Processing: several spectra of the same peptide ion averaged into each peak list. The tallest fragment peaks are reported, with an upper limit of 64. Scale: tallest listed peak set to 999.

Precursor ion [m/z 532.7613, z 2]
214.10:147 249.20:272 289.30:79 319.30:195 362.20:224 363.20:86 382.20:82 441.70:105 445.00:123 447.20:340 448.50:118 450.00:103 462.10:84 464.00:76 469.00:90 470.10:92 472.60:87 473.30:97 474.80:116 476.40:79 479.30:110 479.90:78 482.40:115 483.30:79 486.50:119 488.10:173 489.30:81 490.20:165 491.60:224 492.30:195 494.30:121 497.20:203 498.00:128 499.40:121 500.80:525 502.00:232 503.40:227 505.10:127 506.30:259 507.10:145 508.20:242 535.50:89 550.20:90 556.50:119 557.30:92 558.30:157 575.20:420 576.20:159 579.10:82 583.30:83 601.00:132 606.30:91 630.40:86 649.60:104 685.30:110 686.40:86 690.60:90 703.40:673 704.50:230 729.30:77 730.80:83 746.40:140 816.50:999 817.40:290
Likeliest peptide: TM[Oxidation]LQQQGSR
Reliability: confident
Next best: none
Modifications: oxidation on M2
Molecular formula: C41H73N15O16S
Bond coverage: 5 of 8
Protein match: 1-deoxy-D-xylulose 5-phosphate reductoisomerase (dxr, P45568)
Position in protein: 67-75
Protein's organism: Escherichia coli
Order taken from the database: T1-M2, G7-R9
Annotated peaks: 319.30: y3, 447.20: y4, 575.20: y5, 703.40: y6, 816.50: y7, 249.20: b2, 362.20: b3, 490.20: b4, 746.40: b6, 729.30: b6-NH3, 473.30: b4-NH3 or y8-H2O++, 576.20: y5 13C, 704.50: y6 13C, 817.40: y7 13C

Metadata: The material is from Escherichia coli. Fragmentation technique: CID. Fragment tolerance: 0.5 m/z.